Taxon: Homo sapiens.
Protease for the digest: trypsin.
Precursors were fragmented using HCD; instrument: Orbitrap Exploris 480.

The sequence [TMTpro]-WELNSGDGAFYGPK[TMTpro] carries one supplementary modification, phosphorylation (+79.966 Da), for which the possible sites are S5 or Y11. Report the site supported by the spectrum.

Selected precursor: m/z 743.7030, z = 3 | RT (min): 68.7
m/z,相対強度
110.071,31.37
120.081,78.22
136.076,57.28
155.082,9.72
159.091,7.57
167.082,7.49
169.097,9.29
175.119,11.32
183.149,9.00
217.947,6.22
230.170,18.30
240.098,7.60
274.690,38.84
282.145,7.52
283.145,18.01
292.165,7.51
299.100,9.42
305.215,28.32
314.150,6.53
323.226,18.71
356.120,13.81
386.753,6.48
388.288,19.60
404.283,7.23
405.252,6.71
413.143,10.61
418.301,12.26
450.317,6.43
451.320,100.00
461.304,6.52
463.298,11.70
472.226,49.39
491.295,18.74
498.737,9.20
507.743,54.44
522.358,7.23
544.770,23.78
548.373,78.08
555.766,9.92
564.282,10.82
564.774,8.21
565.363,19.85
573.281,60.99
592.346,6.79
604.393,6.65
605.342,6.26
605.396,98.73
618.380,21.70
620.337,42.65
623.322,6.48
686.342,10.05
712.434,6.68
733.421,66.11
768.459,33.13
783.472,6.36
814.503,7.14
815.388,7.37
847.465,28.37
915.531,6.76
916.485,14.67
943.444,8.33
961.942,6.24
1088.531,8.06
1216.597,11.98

The modified residue is S5: [TMTpro]-WELNS[Phospho]GDGAFYGPK[TMTpro]. Ion(s) y4 at 768.459 and y5 at 915.531: match for S5, no match for Y11.

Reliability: 99%
Peak labels:
y1 451.320
y2 548.373
y2 2+ 274.690
y3 605.396
y4 768.459
y5 915.531
b1 491.295
b2 620.337
b3 733.421
b4 847.465
b5-H3PO4 916.485
b7-H3PO4 1088.531
b9-H3PO4 1216.597
a1 463.298
a2 592.346
internal-GP 155.082
immonium F 120.081
immonium Y 136.076
immonium W 159.091
tag ion 305.215